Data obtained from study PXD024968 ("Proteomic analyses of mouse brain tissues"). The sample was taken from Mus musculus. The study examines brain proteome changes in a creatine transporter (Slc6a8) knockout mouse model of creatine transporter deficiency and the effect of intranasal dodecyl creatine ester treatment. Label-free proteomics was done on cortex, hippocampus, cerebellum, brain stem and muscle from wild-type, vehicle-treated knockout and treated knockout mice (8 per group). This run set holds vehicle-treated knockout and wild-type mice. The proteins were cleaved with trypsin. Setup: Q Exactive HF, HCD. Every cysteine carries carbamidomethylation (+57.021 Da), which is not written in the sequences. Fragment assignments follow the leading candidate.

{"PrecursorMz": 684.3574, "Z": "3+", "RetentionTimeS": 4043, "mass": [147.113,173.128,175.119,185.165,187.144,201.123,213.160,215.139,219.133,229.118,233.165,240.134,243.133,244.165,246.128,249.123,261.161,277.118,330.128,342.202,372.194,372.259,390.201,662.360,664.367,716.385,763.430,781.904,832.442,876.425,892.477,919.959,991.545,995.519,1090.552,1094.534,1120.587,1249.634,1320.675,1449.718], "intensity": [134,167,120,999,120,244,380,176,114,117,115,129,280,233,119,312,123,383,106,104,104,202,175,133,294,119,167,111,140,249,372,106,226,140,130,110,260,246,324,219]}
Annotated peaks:
147.113: y1+
244.165: y2+
372.259: y3+
664.367: y5+
763.430: y6+
892.477: y7+
991.545: y8+
1120.587: y9+
1249.634: y10+
1320.675: y11+
1449.718: y12+
781.904: y13++
919.959: y15++
213.160: b2+
342.202: b3+
185.165: a2+
201.123: internal EV-CO
215.139: internal IE-CO
229.118: internal EV
233.165: internal FL-CO
243.133: internal IE
249.123: internal EF-CO
261.161: internal FL
277.118: internal EF
330.128: internal EAE
372.194: internal IEF-H2O
390.201: internal IEF
Match: VIEFLEAEEVEVYEKPK
Probability correct: 99%
Modified residues: none | Molecular formula: C95H147N19O31 | Monoisotopic mass: 2050.0510 Da | Mass error: -0.3 ppm | Matched intensity: 78% | Bond coverage: 14 of 16 | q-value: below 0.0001 | Source protein: Titin (Ttn, A2ASS6) | Protein's organism: Mus musculus | Observed mass: 2050.050 Da | Order taken from the database: V1-I2, Y13-E14